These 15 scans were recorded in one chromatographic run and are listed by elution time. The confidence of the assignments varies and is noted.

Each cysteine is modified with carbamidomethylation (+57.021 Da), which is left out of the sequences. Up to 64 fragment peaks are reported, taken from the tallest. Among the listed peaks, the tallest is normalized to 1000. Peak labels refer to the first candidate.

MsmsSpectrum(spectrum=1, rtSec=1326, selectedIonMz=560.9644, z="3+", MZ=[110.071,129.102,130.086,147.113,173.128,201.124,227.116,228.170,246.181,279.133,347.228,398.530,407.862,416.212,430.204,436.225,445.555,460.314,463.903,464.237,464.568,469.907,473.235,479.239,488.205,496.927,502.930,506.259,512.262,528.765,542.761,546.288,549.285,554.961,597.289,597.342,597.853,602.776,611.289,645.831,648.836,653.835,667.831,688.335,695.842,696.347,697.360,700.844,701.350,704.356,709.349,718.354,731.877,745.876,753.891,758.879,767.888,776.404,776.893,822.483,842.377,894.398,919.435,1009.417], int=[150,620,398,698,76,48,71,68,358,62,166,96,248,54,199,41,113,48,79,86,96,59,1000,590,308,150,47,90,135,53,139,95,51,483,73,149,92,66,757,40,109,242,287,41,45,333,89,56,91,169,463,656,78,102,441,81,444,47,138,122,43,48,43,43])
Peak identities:
y1 +K 147.113
y2 +V 246.181
y3 +T 347.228
y4 +L 460.314
y8 822.483
y11++ +SQR 597.342
b4 488.205
b7++ +SQR 430.204
b10++ +PGA 542.761
b11++ +H 611.289
b12++ +L 667.831
b13++ +T 718.354
b14++ +V 767.888
y1-H2O 129.102
y1-NH3 130.086
y2-H2O 228.170
b2-NH3 227.116
b7-NH3 842.377
b11-NH3++ 602.776
b13-H2O++ 709.349
b14-H2O++ 758.879
parent-H2O+++ 554.961
TV-CO internal 173.128
TV internal 201.124
immonium H 110.071
Rank 1: SREDSQRPGAHLTVK 99%
Chemical formula: C69H117N25O24
Monoisotopic mass: 1679.8703 Da
Error: +0.6 ppm
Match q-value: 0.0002
Observed mass: 1679.871 Da
Order not shown by the fragments: S1-D4, S5-R7, P8-A10

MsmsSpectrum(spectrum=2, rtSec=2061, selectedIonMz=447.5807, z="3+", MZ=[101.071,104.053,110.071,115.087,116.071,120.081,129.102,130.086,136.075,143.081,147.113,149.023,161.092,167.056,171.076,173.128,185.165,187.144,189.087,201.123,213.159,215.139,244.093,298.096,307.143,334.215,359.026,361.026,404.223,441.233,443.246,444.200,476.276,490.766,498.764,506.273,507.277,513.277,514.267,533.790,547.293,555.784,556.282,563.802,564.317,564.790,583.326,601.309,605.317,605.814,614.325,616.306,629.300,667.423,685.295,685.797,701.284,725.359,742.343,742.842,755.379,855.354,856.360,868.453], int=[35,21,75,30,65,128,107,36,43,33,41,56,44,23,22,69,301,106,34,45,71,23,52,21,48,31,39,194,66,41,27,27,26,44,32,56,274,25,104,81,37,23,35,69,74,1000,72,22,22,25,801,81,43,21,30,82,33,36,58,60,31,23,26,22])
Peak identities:
y3 +RQT 404.223
y5 +PD 616.306
y7++ +IR 443.246
y8++ +Q 507.277
y9++ +D 564.790
y10++ +V 614.325
b2 +IV 213.159
y6-NH3 755.379
y8-NH3++ 498.764
y9-H2O++ 555.784
y9-NH3++ 556.282
y10-H2O++ 605.317
y10-NH3++ 605.814
a2 185.165
DQ internal 244.093
DQIR internal 513.277
immonium Q 101.071
Rank 1: IVDQIRPDRQT 99%
Chemical formula: C56H97N19O19
Monoisotopic mass: 1339.7208 Da
Error: -0.4 ppm
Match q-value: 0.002
Observed mass: 1339.720 Da
Order not shown by the fragments: I5-R6, P7-D8, R9-T11

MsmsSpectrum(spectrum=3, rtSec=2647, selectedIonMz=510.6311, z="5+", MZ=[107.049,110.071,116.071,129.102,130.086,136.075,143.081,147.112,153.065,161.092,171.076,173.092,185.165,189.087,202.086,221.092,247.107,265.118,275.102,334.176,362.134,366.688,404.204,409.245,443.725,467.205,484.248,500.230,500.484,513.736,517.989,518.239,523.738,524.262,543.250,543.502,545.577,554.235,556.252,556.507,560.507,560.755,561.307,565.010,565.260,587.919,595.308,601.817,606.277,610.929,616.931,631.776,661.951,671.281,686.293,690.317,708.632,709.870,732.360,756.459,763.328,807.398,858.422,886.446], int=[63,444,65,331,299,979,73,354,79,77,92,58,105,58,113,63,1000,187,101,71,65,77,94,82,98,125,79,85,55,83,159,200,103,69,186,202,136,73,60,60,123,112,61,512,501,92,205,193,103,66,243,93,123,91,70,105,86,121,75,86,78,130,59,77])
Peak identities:
y1 +K 147.112
y3 +YV 409.245
y4 +D 524.262
y5 +A 595.308
y6 +H 732.360
y6++ 366.688
y8 +PG 886.446
y8++ 443.725
y9++ +C 523.738
y11++ +TD 631.776
y12+++ +H 467.205
y18+++ 690.317
y1-H2O 129.102
y1-NH3 130.086
b2-H2O 275.102
b3-H2O 362.134
a2 265.118
immonium H 110.071
immonium Y 136.075
Rank 1: EYSTAARHYAHTDCPGHADYVK 90%
Chemical formula: C110H157N33O36S
Monoisotopic mass: 2548.1190 Da
Error: +0.1 ppm
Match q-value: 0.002
Protein: Elongation factor Tu, mitochondrial (TUFM, P49411)
Observed mass: 2548.119 Da
Order not shown by the fragments: E1-T4, A5-A10, T12-D13, P15-G16, Y20-V21

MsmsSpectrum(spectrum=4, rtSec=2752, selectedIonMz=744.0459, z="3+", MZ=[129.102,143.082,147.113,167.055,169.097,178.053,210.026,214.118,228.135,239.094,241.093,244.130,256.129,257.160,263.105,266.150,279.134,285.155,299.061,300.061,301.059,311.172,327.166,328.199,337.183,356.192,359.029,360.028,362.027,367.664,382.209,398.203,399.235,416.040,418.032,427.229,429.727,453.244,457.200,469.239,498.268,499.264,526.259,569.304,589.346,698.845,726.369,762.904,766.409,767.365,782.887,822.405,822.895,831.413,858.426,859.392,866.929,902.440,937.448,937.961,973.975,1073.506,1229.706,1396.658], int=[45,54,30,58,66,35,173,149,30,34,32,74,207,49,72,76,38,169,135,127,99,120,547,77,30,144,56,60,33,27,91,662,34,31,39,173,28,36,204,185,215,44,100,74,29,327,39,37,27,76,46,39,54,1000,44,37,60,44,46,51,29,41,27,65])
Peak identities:
y1 +K 147.113
y5 589.346
y8++ +PGD 429.727
y14 1396.658
y14++ 698.845
y16++ +PA 782.887
y17++ +P 831.413
y18++ +A 866.929
y19++ +A 902.440
y20++ +A 937.961
b2 +AA 143.082
b3 +A 214.118
b4 +A 285.155
b5 +A 356.192
b6 +A 427.229
b7 +A 498.268
b8 +A 569.304
y1-H2O 129.102
y2-H2O 257.160
y17-H2O++ 822.405
y17-NH3++ 822.895
a5 328.199
a6 399.235
AP internal 169.097
ASP internal 256.129
APP internal 266.150
AAAP internal 311.172
Rank 1: AAAAAAAAPPAPPEGASPGDSARQK 99%
Chemical formula: C94H152N30O33
Monoisotopic mass: 2229.1138 Da
Error: +0.9 ppm
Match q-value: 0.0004
Protein: Caskin-1 (CASKIN1, Q8WXD9)
Observed mass: 2229.116 Da
Order not shown by the fragments: P10-A11, P12-S17, P18-D20, S21-Q24

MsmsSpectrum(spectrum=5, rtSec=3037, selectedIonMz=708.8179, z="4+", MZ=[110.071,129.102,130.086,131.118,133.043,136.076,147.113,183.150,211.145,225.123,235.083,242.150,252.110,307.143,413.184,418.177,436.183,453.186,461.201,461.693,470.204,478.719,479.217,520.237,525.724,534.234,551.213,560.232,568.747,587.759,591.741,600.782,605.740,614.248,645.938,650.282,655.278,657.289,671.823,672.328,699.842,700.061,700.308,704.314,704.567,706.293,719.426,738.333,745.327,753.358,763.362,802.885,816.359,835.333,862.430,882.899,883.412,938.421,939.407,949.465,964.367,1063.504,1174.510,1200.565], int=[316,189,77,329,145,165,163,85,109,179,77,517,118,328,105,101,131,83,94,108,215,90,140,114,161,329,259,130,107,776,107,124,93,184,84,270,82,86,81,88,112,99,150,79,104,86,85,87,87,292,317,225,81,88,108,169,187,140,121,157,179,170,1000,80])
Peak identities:
y1 +K 147.113
y2 +C 307.143
y3 +E 436.183
y4 +D 551.213
y5 +V 650.282
y6 +I 763.362
y7 +V 862.430
y8 +S 949.465
y9 +N 1063.504
y10 +H 1200.565
y10++ 600.782
y12++ +AA 671.823
y13++ +Y 753.358
y14++ +V 802.885
y15++ +C 882.899
b2 +NH 252.110
b6 738.333
b7++ +S 413.184
b8 +N 939.407
b8++ 470.204
b9++ +Q 534.234
b10++ +C 614.248
b12++ +VY 745.327
b14++ +AA 816.359
b17+++ +HNS 657.289
y1-H2O 129.102
y1-NH3 130.086
y3-H2O 418.177
y16-NH3++ 938.421
b2-NH3 235.083
b4-NH3 520.237
b8-H2O++ 461.201
b8-NH3++ 461.693
b9-NH3++ 525.724
b10-NH3++ 605.740
b11-NH3++ 655.278
parent-NH3++++ 704.314
immonium H 110.071
immonium C(cam) 133.043
immonium Y 136.076
y12++ M+1 672.328
parent-NH3++++ M+1 704.567
Rank 1: NHRESNSNQCVYAAHNSVIVDECK selected as M+1 99%
Chemical formula: C114H179N39O42S2
Monoisotopic mass: 2830.2511 Da
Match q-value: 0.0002
Protein: Excitatory amino acid transporter 2 (SLC1A2, P43004)
Observed mass: 2831.242 Da (M+1 peak)
Order not shown by the fragments: N1-H2, R3-N6

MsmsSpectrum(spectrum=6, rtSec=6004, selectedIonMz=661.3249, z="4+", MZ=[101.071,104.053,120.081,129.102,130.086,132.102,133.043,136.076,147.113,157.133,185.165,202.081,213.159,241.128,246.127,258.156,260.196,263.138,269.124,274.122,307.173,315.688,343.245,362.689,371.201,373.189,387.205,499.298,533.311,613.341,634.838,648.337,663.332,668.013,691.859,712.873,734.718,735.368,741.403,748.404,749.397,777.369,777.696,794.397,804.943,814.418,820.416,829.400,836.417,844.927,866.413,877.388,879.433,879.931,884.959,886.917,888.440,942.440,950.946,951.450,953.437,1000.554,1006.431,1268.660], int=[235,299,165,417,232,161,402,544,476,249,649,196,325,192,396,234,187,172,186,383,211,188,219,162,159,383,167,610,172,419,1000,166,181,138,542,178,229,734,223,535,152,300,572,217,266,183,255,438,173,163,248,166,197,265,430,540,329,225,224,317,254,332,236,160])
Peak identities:
y1 +K 147.113
y2 +I 260.196
y4 +CL 533.311
y5 +D 648.337
y6 +S 735.368
y7 +M 866.413
y8 +S 953.437
y14++ 829.400
y15++ +N[Deamidated] 886.917
y16++ +Q 950.946
b2 +TR 258.156
b4 +LQ 499.298
b5 +N 613.341
b5++ 307.173
b6 +Q 741.403
b6++ 371.201
b11++ 663.332
b12++ +V 712.873
b13++ +Y 794.397
b14++ +T 844.927
b15++ +S 888.440
y1-H2O 129.102
y1-NH3 130.086
y16-NH3++ 942.440
b2-NH3 241.128
b6-NH3++ 362.689
b14-NH3++ 836.417
b15-H2O++ 879.433
b15-NH3++ 879.931
a3 343.245
CL-CO internal 246.127
VY internal 263.138
CL internal 274.122
CLI internal 387.205
immonium Q 101.071
immonium M 104.053
immonium C(cam) 133.043
immonium Y 136.076
y16++ M+1 951.450
Rank 1: TRLQNQQN[Deamidated]GQRVYTSMSDCLIK selected as M+1 90%
Chemical formula: C108H181N35O38S2
Monoisotopic mass: 2640.2748 Da
Protein: Mitochondrial glutamate carrier 1 (SLC25A22, Q9H936)
Observed mass: 2641.270 Da (M+1 peak)
Order not shown by the fragments: T1-R2, L3-Q4, G9-R11, C19-L20

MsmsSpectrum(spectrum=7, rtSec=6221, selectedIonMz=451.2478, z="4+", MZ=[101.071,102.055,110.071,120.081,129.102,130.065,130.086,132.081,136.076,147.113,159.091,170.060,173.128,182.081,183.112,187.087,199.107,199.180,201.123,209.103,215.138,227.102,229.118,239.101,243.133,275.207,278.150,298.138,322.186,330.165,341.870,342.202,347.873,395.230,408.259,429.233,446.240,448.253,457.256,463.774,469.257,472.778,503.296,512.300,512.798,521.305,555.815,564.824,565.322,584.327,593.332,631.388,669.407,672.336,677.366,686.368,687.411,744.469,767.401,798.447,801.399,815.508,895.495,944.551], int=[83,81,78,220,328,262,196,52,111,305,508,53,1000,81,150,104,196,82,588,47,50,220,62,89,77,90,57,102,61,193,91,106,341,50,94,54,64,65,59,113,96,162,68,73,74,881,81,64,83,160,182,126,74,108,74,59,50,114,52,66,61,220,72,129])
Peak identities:
y1 +K 147.113
y2 +K 275.207
y5 +ARE 631.388
y6 +L 744.469
y7 +A 815.508
y7++ 408.259
y8 +E 944.551
y8++ 472.778
y9++ +P 521.305
y9+++ 347.873
y10++ +S 564.824
y11++ +G 593.332
y12++ +W 686.368
b2 +SL 201.123
b3 +E 330.165
b4 +V 429.233
b6 +WG 672.336
y1-H2O 129.102
y1-NH3 130.086
y8-H2O++ 463.774
y9-H2O++ 512.300
y10-H2O++ 555.815
y11-H2O++ 584.327
y12-H2O++ 677.366
b2-H2O 183.112
a2 173.128
parent-H2O++++ 446.240
PE-CO internal 199.107
LE-CO internal 215.138
PE internal 227.102
EV internal 229.118
LE internal 243.133
PEA internal 298.138
LEV internal 342.202
immonium E 102.055
immonium W 159.091
y9-H2O++ M+1 512.798
y10++ M+1 565.322
Rank 1: SLEVWGSPEALAREKK selected as M+2 99%
Chemical formula: C80H130N22O25
Monoisotopic mass: 1798.9577 Da
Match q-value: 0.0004
Protein: Proton-coupled zinc antiporter SLC30A9, mitochondrial (SLC30A9, Q6PML9)
Observed mass: 1800.962 Da (M+2 peak)
Order not shown by the fragments: S1-L2, A12-E14

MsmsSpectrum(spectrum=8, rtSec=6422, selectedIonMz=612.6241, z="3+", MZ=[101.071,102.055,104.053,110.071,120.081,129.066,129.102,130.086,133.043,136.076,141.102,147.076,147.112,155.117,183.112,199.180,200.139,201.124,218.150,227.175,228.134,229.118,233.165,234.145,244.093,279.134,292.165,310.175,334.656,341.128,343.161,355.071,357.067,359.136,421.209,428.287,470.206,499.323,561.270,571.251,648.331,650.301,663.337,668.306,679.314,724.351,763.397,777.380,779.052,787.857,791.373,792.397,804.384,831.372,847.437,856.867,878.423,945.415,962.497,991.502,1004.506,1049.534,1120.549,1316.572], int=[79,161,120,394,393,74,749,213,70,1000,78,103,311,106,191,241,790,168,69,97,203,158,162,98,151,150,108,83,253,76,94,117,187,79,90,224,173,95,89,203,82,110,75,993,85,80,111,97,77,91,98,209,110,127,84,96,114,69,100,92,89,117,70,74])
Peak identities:
y1 +K 147.112
y2 +Y 310.175
y3 +C 470.206
y4 +T 571.251
y5 +P 668.306
y5++ 334.656
y6 +Y 831.372
y7 +N 945.415
y10 +EIE 1316.572
y12++ +YK 804.384
b2 +NI 228.134
b5 +YKE 648.331
b8 +IEN 1004.506
y1-H2O 129.102
y1-NH3 130.086
y2-H2O 292.165
y2-NH3++ 147.076
y5-H2O 650.301
a2 200.139
EN internal 244.093
PTC-H2O internal 341.128
PTC internal 359.136
YKE internal 421.209
immonium E 102.055
immonium C(cam) 133.043
immonium Y 136.076
Rank 1: NIYKEIENYPTCYK selected as M+1 90%
Chemical formula: C83H123N19O26S
Monoisotopic mass: 1833.8607 Da
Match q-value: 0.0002
Protein: Gamma-soluble NSF attachment protein (NAPG, Q99747)
Observed mass: 1834.850 Da (M+1 peak)
Order not shown by the fragments: N1-I2, Y3-K4, I6-E7

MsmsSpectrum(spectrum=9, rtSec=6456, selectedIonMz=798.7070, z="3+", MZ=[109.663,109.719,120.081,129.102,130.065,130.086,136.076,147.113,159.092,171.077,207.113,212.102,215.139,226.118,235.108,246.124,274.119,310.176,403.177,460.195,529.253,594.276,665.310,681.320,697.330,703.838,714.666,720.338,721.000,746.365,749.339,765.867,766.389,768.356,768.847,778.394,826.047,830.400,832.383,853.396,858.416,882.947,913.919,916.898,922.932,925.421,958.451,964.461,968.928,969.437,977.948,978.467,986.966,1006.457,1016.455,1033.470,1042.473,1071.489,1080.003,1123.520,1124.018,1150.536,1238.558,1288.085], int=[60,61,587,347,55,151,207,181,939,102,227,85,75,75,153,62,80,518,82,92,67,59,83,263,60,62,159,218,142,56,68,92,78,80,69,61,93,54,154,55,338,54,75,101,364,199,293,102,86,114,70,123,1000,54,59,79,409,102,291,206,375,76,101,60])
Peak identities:
y1 +K 147.113
y2 +Y 310.176
y14++ 765.867
y16++ +GQ 858.416
y17++ +E 922.932
y18++ +A 958.451
y19++ +G 986.966
y20++ +W 1080.003
y20+++ 720.338
y21++ +S 1123.520
b2 +FS 235.108
b20++ 1042.473
y1-H2O 129.102
y1-NH3 130.086
y17-H2O++ 913.919
y19-H2O++ 977.948
y20-NH3++ 1071.489
b3-H2O 403.177
b4-H2O 460.195
b20-H2O++ 1033.470
a2 207.113
SW-CO internal 246.124
SW internal 274.119
immonium F 120.081
immonium Y 136.076
immonium W 159.092
y21++ M+1 1124.018
Rank 1: FSWGAEGQRPGFGYGGRASDYK selected as M+1 90%
Chemical formula: C108H149N31O32
Monoisotopic mass: 2392.0985 Da
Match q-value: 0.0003
Protein: Myelin basic protein (MBP, P02686)
Observed mass: 2393.099 Da (M+1 peak)
Order not shown by the fragments: G7-Q8, R9-D20

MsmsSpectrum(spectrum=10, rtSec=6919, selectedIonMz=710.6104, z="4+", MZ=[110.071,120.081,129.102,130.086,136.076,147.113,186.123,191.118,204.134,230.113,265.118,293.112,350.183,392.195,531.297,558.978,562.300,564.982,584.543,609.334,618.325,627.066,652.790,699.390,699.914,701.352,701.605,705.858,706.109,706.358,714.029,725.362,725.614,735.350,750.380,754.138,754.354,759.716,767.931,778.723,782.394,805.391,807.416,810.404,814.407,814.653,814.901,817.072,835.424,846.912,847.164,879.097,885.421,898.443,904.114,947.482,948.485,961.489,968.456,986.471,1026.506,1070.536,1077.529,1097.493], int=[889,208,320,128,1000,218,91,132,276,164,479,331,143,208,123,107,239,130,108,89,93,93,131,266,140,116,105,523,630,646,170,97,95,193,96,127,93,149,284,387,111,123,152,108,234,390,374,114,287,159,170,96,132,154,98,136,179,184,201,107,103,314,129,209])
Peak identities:
y1 +K 147.113
y2 +G 204.134
y4 +GM 392.195
y6 +GI 562.300
y7++ +H 350.183
y9 +GE 885.421
y10 +T 986.471
y13++ +GTC 652.790
y23+++ 807.416
b14++ 767.931
b15+++ +G 531.297
b16+++ +T 564.982
b17+++ +C 618.325
b20++ +TGE 1070.536
b20+++ 714.029
b21+++ +H 759.716
b22+++ +G 778.723
b24+++ +IG 835.424
b25+++ +M 879.097
y1-H2O 129.102
y1-NH3 130.086
y2-H2O 186.123
y10-H2O 968.456
a2 191.118
parent-H2O++++ 705.858
parent-NH3++++ 706.109
immonium H 110.071
immonium F 120.081
parent-NH3++++ M+1 706.358
Rank 1: AFAEQLGRRALALHGTCTGEHGIGMGK selected as M+1 99%
Chemical formula: C120H196N40O36S2
Monoisotopic mass: 2837.4177 Da
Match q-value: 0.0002
Protein: Probable D-lactate dehydrogenase, mitochondrial (LDHD, Q86WU2)
Observed mass: 2838.412 Da (M+1 peak)
Order not shown by the fragments: A1-E4, Q5-H14, G19-E20

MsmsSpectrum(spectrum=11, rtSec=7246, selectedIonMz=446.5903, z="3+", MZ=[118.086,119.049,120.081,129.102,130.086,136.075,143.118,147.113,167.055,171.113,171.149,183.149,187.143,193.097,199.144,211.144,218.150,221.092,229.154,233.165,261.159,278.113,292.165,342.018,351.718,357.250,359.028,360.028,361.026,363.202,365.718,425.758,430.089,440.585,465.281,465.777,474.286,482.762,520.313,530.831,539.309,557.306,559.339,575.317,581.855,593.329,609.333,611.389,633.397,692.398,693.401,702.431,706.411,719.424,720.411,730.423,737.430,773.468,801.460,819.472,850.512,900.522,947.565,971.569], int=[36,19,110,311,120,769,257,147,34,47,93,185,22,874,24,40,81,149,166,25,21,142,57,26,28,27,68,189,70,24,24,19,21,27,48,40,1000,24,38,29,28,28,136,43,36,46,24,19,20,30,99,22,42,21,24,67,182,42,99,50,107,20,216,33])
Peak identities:
y1 +K 147.113
y2 +A 218.150
y6 737.430
y7 +I 850.512
y7++ 425.758
y8 +P 947.565
y8++ 474.286
y9++ +L 530.831
y10++ +G 559.339
b2 +GY 221.092
b3 +G 278.113
y1-H2O 129.102
y1-NH3 130.086
y3-H2O 363.202
y6-H2O 719.424
y8-H2O++ 465.281
y8-NH3++ 465.777
a2 193.097
parent-H2O+++ 440.585
GL-CO internal 143.118
GL internal 171.113
LP-CO internal 183.149
LP internal 211.144
PISRLY internal 730.423
immonium Y 136.075
Rank 1: GYGLPISRLYAK 99%
Chemical formula: C63H100N16O16
Monoisotopic mass: 1336.7503 Da
Error: -0.9 ppm
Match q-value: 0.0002
Observed mass: 1336.749 Da
Order not shown by the fragments: G1-Y2, S7-Y10

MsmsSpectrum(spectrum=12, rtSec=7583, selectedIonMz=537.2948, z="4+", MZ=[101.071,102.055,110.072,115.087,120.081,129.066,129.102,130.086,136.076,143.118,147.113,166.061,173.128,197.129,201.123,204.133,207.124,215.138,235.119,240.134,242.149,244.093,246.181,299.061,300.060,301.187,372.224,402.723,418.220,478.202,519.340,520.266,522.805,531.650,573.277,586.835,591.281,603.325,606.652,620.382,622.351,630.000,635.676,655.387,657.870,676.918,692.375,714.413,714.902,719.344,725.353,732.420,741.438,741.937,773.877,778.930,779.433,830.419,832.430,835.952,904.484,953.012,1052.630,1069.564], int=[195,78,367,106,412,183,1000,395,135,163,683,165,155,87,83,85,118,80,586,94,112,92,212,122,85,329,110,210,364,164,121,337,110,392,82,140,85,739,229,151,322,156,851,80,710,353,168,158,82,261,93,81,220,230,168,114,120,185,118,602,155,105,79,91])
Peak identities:
y1 +K 147.113
y2 +V 246.181
y9++ 522.805
y10++ +Q 586.835
y11++ +A 622.351
y12++ +A 657.870
y13++ +I 714.413
y14++ +E 778.930
y15++ +N 835.952
y16++ +H 904.484
y16+++ 603.325
y17++ +P 953.012
y17+++ 635.676
y19+++ +GL 692.375
b2 +AG 129.066
b3 +L 242.149
b7 719.344
b8 +I 832.430
b15++ 830.419
y1-H2O 129.102
y1-NH3 130.086
b6-NH3 573.277
a2 101.071
PH-CO internal 207.124
PH internal 235.119
NE internal 244.093
PHNE internal 478.202
immonium E 102.055
immonium H 110.072
y14++ M+1 779.433
Rank 1: AGLPHNEIAAQICRQAGLVK 99%
Chemical formula: C92H156N30O27S
Monoisotopic mass: 2145.1477 Da
Error: +1.1 ppm
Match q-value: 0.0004
Observed mass: 2145.150 Da
Order not shown by the fragments: I12-Q15, A16-L18

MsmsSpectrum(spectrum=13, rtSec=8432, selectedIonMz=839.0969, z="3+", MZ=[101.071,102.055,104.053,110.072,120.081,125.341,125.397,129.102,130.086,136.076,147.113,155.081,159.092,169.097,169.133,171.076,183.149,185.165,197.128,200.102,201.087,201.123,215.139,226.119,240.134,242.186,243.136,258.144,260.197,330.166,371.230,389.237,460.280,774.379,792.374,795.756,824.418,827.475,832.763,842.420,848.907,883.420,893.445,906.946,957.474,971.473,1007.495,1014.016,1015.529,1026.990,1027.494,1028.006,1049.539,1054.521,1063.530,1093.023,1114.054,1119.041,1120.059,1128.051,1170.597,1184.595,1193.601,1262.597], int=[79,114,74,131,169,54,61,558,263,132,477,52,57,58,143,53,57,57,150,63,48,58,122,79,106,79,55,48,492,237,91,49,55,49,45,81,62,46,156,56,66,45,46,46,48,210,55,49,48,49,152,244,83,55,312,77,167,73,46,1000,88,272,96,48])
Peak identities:
y1 +K 147.113
y2 +L 260.197
y3 +E 389.237
y4 +A 460.280
y19+++ 795.756
b2 +EL 243.136
b13++ 842.420
b14++ +E 906.946
b15++ +E 971.473
b16++ +I 1028.006
b17++ +A 1063.530
b18++ +E 1128.051
b19++ +L 1184.595
y1-H2O 129.102
y1-NH3 130.086
y2-H2O 242.186
y3-H2O 371.230
y16-H2O++ 1014.016
b17-H2O++ 1054.521
b18-H2O++ 1119.041
a1 102.055
a2 215.139
parent-H2O+++ 832.763
AE internal 201.087
immonium Q 101.071
Rank 1: ELNLCREQLLEREEEIAELK selected as M+1 90%
Chemical formula: C106H180N30O38S
Monoisotopic mass: 2513.2796 Da
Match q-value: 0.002
Protein: Liprin-alpha-3 (PPFIA3, O75145)
Observed mass: 2514.269 Da (M+1 peak)
Order not shown by the fragments: N3-E13

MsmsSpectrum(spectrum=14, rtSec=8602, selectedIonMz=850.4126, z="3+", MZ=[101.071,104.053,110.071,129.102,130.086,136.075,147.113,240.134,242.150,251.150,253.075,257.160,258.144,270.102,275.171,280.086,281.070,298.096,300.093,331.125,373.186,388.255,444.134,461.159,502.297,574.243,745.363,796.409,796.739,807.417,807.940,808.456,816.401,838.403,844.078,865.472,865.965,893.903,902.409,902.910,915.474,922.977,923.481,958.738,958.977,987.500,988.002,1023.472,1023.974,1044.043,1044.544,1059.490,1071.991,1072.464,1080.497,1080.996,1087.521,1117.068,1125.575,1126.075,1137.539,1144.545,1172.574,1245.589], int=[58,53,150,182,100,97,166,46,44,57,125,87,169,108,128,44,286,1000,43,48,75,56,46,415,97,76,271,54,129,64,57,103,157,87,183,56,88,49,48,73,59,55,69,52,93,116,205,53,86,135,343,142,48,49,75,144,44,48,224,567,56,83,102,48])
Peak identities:
y1 +K 147.113
y2 +Q 275.171
y3 +L 388.255
y4 +N 502.297
y14++ 865.472
y15++ +D 922.977
y16++ +E 987.500
y17++ +I 1044.043
y18++ +Y 1125.575
y19+++ +H 796.409
b2 +CH 298.096
b3 +Y 461.159
b4 +I 574.243
b14++ 902.409
b16++ +LE 1023.472
b17++ +N 1080.497
y1-H2O 129.102
y1-NH3 130.086
y2-H2O 257.160
y2-NH3 258.144
y18-NH3++ 1117.068
b2-H2O 280.086
b14-NH3++ 893.903
b17-NH3++ 1071.991
a2 270.102
parent-NH3+++ 844.078
QL internal 242.150
immonium Q 101.071
immonium H 110.071
immonium Y 136.075
y19+++ M+1 796.739
b14++ M+1 902.910
y15++ M+1 923.481
y16++ M+1 988.002
b16++ M+1 1023.974
y17++ M+1 1044.544
b17++ M+1 1080.996
y18++ M+1 1126.075
Rank 1: CHYIEDDCLLRLSQLENLQK selected as M+2 90%
Chemical formula: C108H175N31O36S2
Monoisotopic mass: 2546.2257 Da
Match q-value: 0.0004
Protein: ATP synthase subunit s, mitochondrial (DMAC2L, Q99766)
Observed mass: 2548.216 Da (M+2 peak)
Order not shown by the fragments: D7-Q14, L15-E16

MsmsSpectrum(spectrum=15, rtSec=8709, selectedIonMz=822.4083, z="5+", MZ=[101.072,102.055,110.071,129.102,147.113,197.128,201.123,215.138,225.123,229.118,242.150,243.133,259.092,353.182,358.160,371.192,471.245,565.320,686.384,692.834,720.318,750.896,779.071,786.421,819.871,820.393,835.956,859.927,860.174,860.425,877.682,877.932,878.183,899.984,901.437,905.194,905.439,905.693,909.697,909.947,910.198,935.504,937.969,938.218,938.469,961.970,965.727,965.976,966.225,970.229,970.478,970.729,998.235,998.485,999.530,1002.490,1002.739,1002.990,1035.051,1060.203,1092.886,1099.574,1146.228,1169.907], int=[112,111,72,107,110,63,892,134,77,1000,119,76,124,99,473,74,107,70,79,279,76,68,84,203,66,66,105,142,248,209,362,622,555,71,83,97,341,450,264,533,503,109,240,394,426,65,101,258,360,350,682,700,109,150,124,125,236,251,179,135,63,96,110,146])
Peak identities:
y1 +K 147.113
y9++ 565.320
y11++ +LE 686.384
y12++ +E 750.896
y13++ +A 786.421
y14++ +V 835.956
y15++ +Q 899.984
y16++ +A 935.504
y17++ +Q 999.530
y18++ +A 1035.051
y19++ +E 1099.574
y20+++ +H 779.071
y28+++ 1092.886
y29+++ +C 1146.228
y30+++ +A 1169.907
b2 +VE 229.118
b3 +E 358.160
b4 +L 471.245
y1-H2O 129.102
a2 201.123
ELQ-H2O internal 353.182
ELQ internal 371.192
immonium Q 101.072
immonium E 102.055
immonium H 110.071
Rank 1: VEELQACVETARQEQHEAQAQVAELELQLRSEQQK selected as M+2 75%; alternatively VEELQACVETARQEQ[Deamidated]HEAQAQVAELELQLRSEQQK selected as M+1 10%; alternatively VEELQACVETARQ[Deamidated]EQHEAQAQVAELELQLRSEQQK selected as M+1 5%; alternatively VEELQ[Deamidated]ACVETARQEQHEAQAQVAELELQLRSEQQK selected as M+1 5%
The 1 Da shift has two readings: isotope or deamidation.
Protein: Nuclear mitotic apparatus protein 1 (NUMA1, Q14980)
Observed mass: 4107.005 Da (M+2 peak)

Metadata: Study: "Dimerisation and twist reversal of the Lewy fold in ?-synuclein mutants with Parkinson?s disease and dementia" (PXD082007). Sample source (organism): Homo sapiens. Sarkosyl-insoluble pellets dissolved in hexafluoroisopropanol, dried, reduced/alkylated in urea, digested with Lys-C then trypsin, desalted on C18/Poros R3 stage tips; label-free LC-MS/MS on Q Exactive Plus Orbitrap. Sample details: material: brain; extract: sarkosyl-insoluble fraction; method: label-free LC-MS/MS, Q Exactive Plus. Enzyme used for proteolysis: trypsin. The spectra were recorded with HCD fragmentation.